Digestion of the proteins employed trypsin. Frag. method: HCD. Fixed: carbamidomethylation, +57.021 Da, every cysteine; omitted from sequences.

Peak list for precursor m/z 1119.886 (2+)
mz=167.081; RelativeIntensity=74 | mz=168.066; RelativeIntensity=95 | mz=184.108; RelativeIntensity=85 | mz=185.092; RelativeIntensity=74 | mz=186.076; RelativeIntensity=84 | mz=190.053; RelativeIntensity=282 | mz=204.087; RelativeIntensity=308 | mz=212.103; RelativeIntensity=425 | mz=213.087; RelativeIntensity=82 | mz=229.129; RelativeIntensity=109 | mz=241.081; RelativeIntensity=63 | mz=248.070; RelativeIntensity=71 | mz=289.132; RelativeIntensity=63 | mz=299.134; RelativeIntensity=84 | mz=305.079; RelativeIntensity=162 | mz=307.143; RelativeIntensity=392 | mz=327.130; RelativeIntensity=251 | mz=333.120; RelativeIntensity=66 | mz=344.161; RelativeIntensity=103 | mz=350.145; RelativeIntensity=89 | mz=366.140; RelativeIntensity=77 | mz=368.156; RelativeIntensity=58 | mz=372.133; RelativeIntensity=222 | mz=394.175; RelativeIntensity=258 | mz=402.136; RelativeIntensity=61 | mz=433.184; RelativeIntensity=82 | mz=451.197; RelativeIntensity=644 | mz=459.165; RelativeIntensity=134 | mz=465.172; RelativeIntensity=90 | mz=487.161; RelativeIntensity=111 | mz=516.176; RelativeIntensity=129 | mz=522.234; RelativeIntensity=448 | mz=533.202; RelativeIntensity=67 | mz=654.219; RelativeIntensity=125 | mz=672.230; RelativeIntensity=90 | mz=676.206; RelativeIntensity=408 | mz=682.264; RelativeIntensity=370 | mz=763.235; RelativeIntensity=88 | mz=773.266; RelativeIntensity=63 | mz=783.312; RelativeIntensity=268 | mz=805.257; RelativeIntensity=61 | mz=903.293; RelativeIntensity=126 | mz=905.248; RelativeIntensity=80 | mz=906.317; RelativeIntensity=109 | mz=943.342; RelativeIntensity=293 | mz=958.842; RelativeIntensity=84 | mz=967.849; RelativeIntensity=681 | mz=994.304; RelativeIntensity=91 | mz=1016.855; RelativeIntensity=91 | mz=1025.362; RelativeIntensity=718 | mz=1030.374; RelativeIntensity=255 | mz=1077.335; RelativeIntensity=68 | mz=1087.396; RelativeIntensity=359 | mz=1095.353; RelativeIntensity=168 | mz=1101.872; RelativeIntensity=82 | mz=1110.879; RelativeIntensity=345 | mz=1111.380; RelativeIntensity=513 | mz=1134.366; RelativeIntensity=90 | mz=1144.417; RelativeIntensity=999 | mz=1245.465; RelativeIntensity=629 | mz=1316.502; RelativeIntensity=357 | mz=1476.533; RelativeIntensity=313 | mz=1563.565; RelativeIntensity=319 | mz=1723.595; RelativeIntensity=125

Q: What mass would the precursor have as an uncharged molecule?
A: 2237.757 Da = 2 × (m/z − 1.00728).

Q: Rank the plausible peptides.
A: (+42.01)-M(+15.99)DPNCSCATGGSCTCAGSCK (prob. 99%)

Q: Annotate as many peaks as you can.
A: 184.108 -> PN-CO internal, 185.092 -> DP-CO internal, 190.053 -> b1, 212.103 -> PN internal, 213.087 -> DP internal, 241.081 -> b2-CH4SO, 248.070 -> CS internal, 289.132 -> y2-H2O, 305.079 -> b2, 307.143 -> y2, 327.130 -> DPN internal, 333.120 -> CAT internal, 372.133 -> PNC internal, 394.175 -> y3, 402.136 -> b3, 433.184 -> y4-H2O, 451.197 -> y4, 459.165 -> PNCS internal, 487.161 -> DPNC internal, 516.176 -> b4, 522.234 -> y5, 676.206 -> b5, 682.264 -> y6, 763.235 -> b6, 783.312 -> y7, 943.342 -> y8, 958.842 -> y18-H2O++, 967.849 -> y18++, 994.304 -> b8, 1016.855 -> y19-NH3++, 1025.362 -> y19++, 1030.374 -> y9, 1077.335 -> b9-H2O, 1087.396 -> y10, 1095.353 -> b9, 1110.879 -> precursor-H2O++, 1111.380 -> precursor-NH3++, 1134.366 -> b10-H2O, 1144.417 -> y11, 1245.465 -> y12, 1316.502 -> y13, 1476.533 -> y14, 1563.565 -> y15, 1723.595 -> y16